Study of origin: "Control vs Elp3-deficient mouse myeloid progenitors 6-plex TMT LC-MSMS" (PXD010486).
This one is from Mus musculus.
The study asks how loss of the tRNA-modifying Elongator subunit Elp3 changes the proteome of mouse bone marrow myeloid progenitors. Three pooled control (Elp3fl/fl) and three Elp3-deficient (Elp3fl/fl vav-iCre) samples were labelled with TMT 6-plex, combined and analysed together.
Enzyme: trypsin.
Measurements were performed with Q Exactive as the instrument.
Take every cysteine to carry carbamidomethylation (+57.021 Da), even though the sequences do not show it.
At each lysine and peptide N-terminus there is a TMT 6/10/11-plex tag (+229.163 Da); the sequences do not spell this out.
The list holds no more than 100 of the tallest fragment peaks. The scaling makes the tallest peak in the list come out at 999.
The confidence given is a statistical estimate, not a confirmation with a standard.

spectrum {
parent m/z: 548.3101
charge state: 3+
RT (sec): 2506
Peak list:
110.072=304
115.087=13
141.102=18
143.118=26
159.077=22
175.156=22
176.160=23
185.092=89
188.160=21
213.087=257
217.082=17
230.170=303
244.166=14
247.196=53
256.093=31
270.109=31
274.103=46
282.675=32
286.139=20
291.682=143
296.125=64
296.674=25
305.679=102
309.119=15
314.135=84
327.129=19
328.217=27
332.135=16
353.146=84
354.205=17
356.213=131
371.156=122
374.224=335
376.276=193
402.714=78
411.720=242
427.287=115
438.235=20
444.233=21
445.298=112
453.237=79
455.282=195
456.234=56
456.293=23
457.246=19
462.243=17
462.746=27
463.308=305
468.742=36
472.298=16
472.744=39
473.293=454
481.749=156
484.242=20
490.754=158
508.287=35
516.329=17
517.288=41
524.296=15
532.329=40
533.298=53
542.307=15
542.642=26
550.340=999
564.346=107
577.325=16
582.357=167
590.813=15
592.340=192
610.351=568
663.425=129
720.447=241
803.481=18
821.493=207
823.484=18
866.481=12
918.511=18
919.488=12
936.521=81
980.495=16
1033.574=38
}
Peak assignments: -
Top hit: unknown